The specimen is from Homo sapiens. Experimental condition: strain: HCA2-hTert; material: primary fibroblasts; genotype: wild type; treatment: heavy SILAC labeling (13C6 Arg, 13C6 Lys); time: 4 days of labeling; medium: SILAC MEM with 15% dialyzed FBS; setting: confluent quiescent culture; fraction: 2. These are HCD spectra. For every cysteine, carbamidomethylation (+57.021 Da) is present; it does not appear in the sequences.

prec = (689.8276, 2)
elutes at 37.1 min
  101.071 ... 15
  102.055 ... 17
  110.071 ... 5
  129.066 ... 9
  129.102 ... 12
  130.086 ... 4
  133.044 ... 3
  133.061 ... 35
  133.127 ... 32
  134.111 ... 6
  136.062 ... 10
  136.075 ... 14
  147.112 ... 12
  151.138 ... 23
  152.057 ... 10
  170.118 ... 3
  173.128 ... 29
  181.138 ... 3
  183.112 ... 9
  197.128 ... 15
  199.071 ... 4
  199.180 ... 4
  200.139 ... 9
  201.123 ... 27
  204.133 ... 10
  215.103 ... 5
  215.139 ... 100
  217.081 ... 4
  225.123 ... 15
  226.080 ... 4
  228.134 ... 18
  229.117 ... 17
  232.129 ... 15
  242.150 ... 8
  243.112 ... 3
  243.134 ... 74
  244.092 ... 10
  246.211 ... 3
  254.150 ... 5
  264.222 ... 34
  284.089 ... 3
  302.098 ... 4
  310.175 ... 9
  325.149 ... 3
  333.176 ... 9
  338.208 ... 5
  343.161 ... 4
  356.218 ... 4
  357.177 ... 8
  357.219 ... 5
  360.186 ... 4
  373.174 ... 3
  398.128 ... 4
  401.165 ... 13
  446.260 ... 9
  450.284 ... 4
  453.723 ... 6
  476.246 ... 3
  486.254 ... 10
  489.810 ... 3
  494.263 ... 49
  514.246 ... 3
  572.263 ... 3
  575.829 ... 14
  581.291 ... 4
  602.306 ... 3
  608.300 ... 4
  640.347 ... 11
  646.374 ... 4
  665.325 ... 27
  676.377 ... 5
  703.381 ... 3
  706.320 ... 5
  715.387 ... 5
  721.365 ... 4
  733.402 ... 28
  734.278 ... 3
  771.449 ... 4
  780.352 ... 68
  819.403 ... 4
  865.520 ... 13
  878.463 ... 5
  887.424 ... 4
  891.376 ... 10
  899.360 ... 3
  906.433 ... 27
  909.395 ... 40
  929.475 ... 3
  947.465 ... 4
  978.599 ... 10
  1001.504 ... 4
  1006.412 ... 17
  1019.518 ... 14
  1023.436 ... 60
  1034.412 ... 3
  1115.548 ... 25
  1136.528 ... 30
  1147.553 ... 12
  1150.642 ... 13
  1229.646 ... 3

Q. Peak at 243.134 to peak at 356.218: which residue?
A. The gap comes to 113.084. The residue that fits is leucine or isoleucine (L/I), residue mass 113.084.

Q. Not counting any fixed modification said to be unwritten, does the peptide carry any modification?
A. Yes, record deamidation on N6.

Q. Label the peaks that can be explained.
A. 147.112 [y1 +K]; 310.175 [y2 +Y]; 494.263 [y4 +PS]; 608.300 [y5 +N]; 665.325 [y6 +G]; 780.352 [y7 +N[+0.9840]]; 909.395 [y8 +E]; 1023.436 [y9 +N]; 1136.528 [y10 +I]; 243.134 [b2 +EI]; 356.218 [b3 +I]; 129.102 [y1-H2O]; 130.086 [y1-NH3]; 476.246 [y4-H2O]; 891.376 [y8-H2O]; 1006.412 [y9-NH3]; 225.123 [b2-H2O]; 338.208 [b3-H2O]; 581.291 [b5-H2O]; 102.055 [a1]; 215.139 [a2]; 200.139 [IN-CO internal]; 226.080 [NE-H2O internal]; 228.134 [IN internal]; 244.092 [NE internal]; 284.089 [EN[+0.9840]G-H2O internal]; 302.098 [EN[+0.9840]G internal]; 357.177 [INE internal]; 136.075 [immonium Y]

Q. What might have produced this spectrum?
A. EIINEN[+0.9840]GNPSYK, 99%

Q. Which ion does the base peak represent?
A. m/z 215.139: a2, the first 2 residues (EI), charge 1+, minus CO.